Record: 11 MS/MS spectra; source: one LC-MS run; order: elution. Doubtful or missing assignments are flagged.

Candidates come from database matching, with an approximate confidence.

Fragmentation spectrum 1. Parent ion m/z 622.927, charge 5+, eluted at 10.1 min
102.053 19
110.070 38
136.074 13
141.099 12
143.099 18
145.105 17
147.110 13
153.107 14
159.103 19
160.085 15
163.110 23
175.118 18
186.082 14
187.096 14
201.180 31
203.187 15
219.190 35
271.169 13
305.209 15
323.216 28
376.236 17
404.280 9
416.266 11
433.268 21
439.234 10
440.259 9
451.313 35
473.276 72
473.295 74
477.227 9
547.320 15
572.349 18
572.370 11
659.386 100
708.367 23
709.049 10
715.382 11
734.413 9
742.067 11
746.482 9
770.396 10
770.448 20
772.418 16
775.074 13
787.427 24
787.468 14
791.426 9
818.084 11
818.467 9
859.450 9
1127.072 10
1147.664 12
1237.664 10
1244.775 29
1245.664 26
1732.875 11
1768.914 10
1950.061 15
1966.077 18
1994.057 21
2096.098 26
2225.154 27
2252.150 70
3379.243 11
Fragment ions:
| m/z | ion |
|---|---|
| 175.12 | y1 |
| 416.27 | y3 |
| 473.28 | y4 |
| 572.35 | y5 |
| 659.39 | y6 |
| 787.43 | y7 |
| 433.27 | b1 |
| 547.32 | b2 |
| 439.23 | b8+++ |
| 1994.06 | b14 |
| 708.37 | b15+++ |
| 2252.15 | b16 |
| 775.07 | b17+++ |
| 102.05 | imm(E) |
| 110.07 | imm(H) |
| 136.07 | imm(Y) |
| 305.21 | whole tag |
Suggested sequence: [+304.2054]-QNHTYRPNRPVTPQEEAQSVGQLR selected as M+1
How sure: possible
Other contenders: [+304.2054]-QNHTYRPN[+0.9840]RPVTPQEEAQSVGQLR (unlikely); [+304.2054]-QNHTYRPNRPVTPQ[+0.9840]EEAQSVGQLR (unlikely); [+304.2054]-QNHTYRPNRPVTPQEEAQ[+0.9840]SVGQLR (unlikely)

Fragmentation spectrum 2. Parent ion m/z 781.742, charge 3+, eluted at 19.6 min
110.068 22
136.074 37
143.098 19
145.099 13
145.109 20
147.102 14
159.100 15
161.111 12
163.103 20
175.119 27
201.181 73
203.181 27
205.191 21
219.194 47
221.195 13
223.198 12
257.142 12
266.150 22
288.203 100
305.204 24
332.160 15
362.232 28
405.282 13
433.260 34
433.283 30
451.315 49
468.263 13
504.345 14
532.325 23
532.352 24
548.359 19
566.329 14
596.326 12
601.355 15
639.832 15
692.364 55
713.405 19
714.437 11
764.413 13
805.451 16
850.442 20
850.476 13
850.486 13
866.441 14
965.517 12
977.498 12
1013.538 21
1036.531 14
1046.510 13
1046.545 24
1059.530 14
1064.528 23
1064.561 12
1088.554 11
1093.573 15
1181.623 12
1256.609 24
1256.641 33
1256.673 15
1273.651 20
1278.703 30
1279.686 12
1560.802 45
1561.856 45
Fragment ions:
| m/z | ion |
|---|---|
| 451.32 | y1 |
| 713.41 | y3 |
| 850.48 | y4 |
| 1013.54 | y5 |
| 1181.62 | y7 |
| 639.83 | y8++ |
| 362.23 | b1 |
| 433.26 | b2 |
| 692.36 | b4 |
| 805.45 | b5 |
| 977.50 | b7 |
| 1064.53 | b8 |
| 1046.51 | b8-H2O |
| 405.28 | a2 |
| 504.35 | a3 |
| 1036.53 | a8 |
| 266.15 | int(PPA) |
| 332.16 | int(PAY) |
| 110.07 | imm(H) |
| 136.07 | imm(Y) |
Suggested sequence: [+304.2054]-GAVC[+57.0215]LDGSPPAYHFDK[+304.2054] selected as M+1
How sure: confident

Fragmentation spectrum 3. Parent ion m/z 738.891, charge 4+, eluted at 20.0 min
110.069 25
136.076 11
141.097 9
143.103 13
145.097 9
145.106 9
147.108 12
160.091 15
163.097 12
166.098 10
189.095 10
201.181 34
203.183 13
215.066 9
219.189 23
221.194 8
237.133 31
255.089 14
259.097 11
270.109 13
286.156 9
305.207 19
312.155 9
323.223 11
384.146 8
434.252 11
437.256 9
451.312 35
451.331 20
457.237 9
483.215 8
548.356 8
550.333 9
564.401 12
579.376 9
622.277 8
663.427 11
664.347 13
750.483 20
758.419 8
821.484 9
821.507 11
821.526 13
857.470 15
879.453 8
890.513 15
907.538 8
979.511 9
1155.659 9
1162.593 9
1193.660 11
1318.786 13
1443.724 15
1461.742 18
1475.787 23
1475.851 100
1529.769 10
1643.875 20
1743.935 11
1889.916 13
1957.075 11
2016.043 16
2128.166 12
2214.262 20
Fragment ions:
| m/z | ion |
|---|---|
| 451.31 | y1 |
| 564.40 | y2 |
| 821.51 | y5 |
| 237.13 | b2 |
| 437.26 | b4 |
| 550.33 | b5 |
| 663.43 | b6 |
| 1461.74 | b13 |
| 1443.72 | b13-H2O |
| 879.45 | b16-H2O++ |
| 110.07 | imm(H) |
Suggested sequence: VHTVLISTQHDETVTNDQIAADLK[+304.2054]
How sure: probable

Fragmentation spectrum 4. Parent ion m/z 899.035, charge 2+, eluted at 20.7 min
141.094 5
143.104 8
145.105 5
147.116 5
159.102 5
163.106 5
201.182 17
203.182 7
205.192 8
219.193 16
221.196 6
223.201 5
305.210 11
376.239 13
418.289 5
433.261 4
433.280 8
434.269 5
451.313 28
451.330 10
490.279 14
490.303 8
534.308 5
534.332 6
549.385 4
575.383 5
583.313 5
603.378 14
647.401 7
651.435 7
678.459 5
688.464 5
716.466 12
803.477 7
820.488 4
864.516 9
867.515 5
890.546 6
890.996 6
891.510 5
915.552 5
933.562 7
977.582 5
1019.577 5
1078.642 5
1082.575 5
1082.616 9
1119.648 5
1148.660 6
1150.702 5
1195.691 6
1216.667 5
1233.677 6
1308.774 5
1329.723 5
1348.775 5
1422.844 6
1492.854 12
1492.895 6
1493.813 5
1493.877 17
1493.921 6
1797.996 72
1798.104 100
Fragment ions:
| m/z | ion |
|---|---|
| 451.31 | y1 |
| 678.46 | y3 |
| 864.52 | y5 |
| 977.58 | y6 |
| 1078.64 | y7 |
| 433.28 | b1 |
| 647.40 | b3 |
| 915.55 | b6-NH3 |
| 305.21 | whole tag |
Suggested sequence: [+304.2054]-QTIATIGENIK[+304.2054] selected as M+1
How sure: likely
Other contenders: [+304.2054]-Q[+0.9840]TIATIGENIK[+304.2054] (unlikely)

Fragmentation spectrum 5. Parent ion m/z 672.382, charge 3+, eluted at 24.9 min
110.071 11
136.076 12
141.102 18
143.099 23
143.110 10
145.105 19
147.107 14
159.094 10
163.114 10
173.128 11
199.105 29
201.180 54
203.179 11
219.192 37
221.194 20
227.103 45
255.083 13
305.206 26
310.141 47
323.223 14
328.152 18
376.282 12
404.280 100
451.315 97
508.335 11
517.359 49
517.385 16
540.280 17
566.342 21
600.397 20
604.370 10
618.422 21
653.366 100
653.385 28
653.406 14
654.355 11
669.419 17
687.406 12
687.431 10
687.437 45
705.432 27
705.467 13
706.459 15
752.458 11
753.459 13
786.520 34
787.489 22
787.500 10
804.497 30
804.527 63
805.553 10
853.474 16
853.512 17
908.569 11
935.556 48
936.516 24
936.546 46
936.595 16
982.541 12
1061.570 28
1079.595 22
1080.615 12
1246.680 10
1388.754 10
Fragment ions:
| m/z | ion |
|---|---|
| 451.32 | y1 |
| 566.34 | y2 |
| 653.39 | y3 |
| 752.46 | y4 |
| 982.54 | y6 |
| 1079.60 | y7 |
| 404.28 | b1 |
| 517.36 | b2 |
| 618.42 | b3 |
| 705.43 | b4 |
| 804.53 | b5 |
| 935.56 | b6 |
| 1061.57 | y7-H2O |
| 600.40 | b3-H2O |
| 687.44 | b4-H2O |
| 376.28 | a1 |
| 310.14 | int(PET-H2O) |
| 328.15 | int(PET) |
| 753.46 | y4 13C |
Suggested sequence: [+304.2054]-VITSVMPETVSDK[+304.2054] selected as M+1
How sure: confident

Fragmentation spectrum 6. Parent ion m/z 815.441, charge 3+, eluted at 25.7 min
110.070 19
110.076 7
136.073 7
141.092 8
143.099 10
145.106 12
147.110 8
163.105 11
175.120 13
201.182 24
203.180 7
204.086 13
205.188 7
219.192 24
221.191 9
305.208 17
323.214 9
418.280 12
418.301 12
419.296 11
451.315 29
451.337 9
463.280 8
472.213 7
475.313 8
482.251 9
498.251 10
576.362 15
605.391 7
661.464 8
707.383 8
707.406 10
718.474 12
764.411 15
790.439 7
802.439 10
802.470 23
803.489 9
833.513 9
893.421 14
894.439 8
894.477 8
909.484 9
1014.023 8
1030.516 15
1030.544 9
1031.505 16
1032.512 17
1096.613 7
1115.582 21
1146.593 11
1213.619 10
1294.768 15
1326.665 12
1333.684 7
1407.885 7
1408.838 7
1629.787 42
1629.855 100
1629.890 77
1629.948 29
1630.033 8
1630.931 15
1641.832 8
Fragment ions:
| m/z | ion |
|---|---|
| 451.32 | y1 |
| 661.46 | y3 |
| 718.47 | y4 |
| 833.51 | y5 |
| 463.28 | b2 |
| 576.36 | b3 |
| 707.41 | b4 |
| 909.48 | b6 |
| 790.44 | b5-H2O |
Suggested sequence: [+304.2054]-SAIMTTATTLDNSN[+0.9840]GPIK[+304.2054]
How sure: likely

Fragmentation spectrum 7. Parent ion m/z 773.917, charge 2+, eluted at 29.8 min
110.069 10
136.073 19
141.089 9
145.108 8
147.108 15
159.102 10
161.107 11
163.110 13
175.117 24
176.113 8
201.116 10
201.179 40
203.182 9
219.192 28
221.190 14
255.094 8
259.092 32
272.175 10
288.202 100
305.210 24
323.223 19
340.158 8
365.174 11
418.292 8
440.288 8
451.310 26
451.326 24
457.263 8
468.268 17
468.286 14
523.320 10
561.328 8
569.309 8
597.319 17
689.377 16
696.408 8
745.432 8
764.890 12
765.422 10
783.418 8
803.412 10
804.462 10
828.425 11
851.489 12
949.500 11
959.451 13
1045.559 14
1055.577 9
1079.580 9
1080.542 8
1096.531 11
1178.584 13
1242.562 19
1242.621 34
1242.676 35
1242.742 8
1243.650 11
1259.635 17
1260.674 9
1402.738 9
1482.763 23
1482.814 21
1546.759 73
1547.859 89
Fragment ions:
| m/z | ion |
|---|---|
| 175.12 | y1 |
| 288.20 | y2 |
| 1079.58 | y9 |
| 468.27 | b1 |
| 597.32 | b2 |
| 783.42 | b4 |
| 1045.56 | b6 |
| 1259.64 | b8 |
| 1242.62 | b8-NH3 |
| 440.29 | a1 |
| 765.42 | p-NH3++ |
| 136.07 | imm(Y) |
| 305.21 | whole tag |
Suggested sequence: [+304.2054]-YQ[+0.9840]VSYVVDLR
How sure: confident

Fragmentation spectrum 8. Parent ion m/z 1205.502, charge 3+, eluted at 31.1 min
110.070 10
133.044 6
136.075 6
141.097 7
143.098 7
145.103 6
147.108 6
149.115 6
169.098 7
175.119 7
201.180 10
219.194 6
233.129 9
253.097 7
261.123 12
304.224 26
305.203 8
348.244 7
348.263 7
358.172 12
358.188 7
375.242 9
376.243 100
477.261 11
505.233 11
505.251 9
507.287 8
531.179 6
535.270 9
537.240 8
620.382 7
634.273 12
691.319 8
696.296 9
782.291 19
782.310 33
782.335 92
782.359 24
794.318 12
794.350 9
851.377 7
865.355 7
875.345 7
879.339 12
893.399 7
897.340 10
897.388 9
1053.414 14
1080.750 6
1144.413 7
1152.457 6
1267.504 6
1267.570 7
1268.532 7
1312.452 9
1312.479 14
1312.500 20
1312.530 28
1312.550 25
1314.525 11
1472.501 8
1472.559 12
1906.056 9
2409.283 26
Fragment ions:
| m/z | ion |
|---|---|
| 175.12 | y1 |
| 535.27 | y4 |
| 782.34 | y6 |
| 897.34 | y7 |
| 1144.41 | y9 |
| 1312.50 | y11 |
| 1472.56 | y12 |
| 376.24 | b1 |
| 879.34 | y7-H2O |
| 358.17 | int(PPY) |
| 794.32 | int(PPYFEC[+57.0215]) |
| 110.07 | imm(H) |
| 136.08 | imm(Y) |
Suggested sequence: [+304.2054]-APPYFEC[+57.0215]VC[+57.0215]VDTFDHC[+57.0215]PASC[+57.0215]N[+0.9840]SC[+57.0215]VC[+57.0215]TR
How sure: probable

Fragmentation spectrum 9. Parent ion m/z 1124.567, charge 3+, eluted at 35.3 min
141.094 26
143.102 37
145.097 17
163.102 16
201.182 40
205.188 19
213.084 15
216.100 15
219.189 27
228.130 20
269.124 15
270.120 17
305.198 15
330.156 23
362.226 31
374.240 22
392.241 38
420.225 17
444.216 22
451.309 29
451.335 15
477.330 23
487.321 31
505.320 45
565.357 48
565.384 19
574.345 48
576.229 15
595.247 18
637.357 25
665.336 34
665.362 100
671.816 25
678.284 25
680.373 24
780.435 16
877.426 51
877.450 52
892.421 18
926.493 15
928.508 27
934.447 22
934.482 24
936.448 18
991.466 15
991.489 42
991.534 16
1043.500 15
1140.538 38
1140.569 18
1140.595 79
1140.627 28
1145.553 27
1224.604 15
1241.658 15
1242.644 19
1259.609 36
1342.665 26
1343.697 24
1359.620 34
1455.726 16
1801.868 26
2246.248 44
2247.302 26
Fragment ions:
| m/z | ion |
|---|---|
| 565.36 | y2 |
| 928.51 | y5 |
| 1140.60 | y7 |
| 1342.67 | y9 |
| 392.24 | b1 |
| 505.32 | b2 |
| 665.36 | b3 |
| 877.45 | b5 |
| 934.45 | b6 |
| 991.49 | b7 |
| 1145.55 | b9 |
| 1259.61 | b10 |
| 1224.60 | y8-NH3 |
| 487.32 | b2-H2O |
| 1455.73 | b12-H2O |
| 477.33 | a2 |
| 637.36 | a3 |
| 269.12 | int(PGN) |
| 576.23 | int(PDTFD) |
Suggested sequence: [+304.2054]-SIC[+57.0215]PN[+0.9840]GGPGNTLTNLDLTTPDTFDNK[+304.2054]
How sure: probable

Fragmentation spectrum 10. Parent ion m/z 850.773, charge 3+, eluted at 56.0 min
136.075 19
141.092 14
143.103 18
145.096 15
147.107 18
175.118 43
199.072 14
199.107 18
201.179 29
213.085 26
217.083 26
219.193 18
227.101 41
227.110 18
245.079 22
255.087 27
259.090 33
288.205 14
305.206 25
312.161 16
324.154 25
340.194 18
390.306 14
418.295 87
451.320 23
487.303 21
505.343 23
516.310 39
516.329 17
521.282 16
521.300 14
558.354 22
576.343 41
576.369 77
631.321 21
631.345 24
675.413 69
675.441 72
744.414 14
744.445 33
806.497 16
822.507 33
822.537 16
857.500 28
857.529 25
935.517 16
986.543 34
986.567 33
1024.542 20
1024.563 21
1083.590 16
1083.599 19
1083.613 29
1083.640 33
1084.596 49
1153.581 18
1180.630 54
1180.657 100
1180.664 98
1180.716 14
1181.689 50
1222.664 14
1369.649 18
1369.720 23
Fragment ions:
| m/z | ion |
|---|---|
| 175.12 | y1 |
| 288.21 | y2 |
| 516.31 | y4 |
| 631.35 | y5 |
| 744.41 | y6 |
| 857.50 | y7 |
| 986.54 | y8 |
| 1083.60 | y9 |
| 1180.66 | y10 |
| 418.30 | b1 |
| 576.37 | b3 |
| 675.44 | b4 |
| 822.51 | b5 |
| 1024.56 | b7 |
| 558.35 | b3-H2O |
| 390.31 | a1 |
| 324.15 | int(EPP) |
| 1084.60 | y9 13C |
Suggested sequence: [+304.2054]-ISAVFSDESEPPEILDEVLR selected as M+1
How sure: confident

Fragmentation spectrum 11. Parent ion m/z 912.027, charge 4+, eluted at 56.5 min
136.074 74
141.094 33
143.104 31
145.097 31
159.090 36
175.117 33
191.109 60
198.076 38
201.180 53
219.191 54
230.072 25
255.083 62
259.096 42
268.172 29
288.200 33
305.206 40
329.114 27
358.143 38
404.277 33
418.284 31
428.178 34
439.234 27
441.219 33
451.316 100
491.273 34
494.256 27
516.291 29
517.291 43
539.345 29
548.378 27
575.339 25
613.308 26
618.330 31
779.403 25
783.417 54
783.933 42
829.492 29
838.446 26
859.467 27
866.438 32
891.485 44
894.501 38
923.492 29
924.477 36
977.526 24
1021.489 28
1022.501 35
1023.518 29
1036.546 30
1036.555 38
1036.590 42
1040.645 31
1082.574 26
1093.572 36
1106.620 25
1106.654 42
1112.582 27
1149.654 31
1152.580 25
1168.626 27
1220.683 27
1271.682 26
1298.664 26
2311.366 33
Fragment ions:
| m/z | ion |
|---|---|
| 175.12 | y1 |
| 829.49 | y8 |
| 783.42 | y16++ |
| 2311.37 | y20 |
| 404.28 | b1 |
| 923.49 | b6 |
| 1036.56 | b7 |
| 1149.65 | b8 |
| 1220.68 | b9 |
| 1168.63 | y12-NH3 |
Suggested sequence: [+304.2054]-VVM[+15.9949]ASDLLALTVLK[+304.2054]PPGELGADIVVGSAQR selected as M+1
How sure: probable

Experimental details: Taxon: Arachis hypogaea. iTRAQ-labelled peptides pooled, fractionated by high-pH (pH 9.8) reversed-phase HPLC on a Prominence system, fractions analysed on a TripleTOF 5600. Recorded for this sample: run type: fraction series; material: shell; extract: high-pH reversed-phase peptide fraction; itraq channels: mixed treatment conditions. Proteolysis was carried out with trypsin. Run on TripleTOF 5600.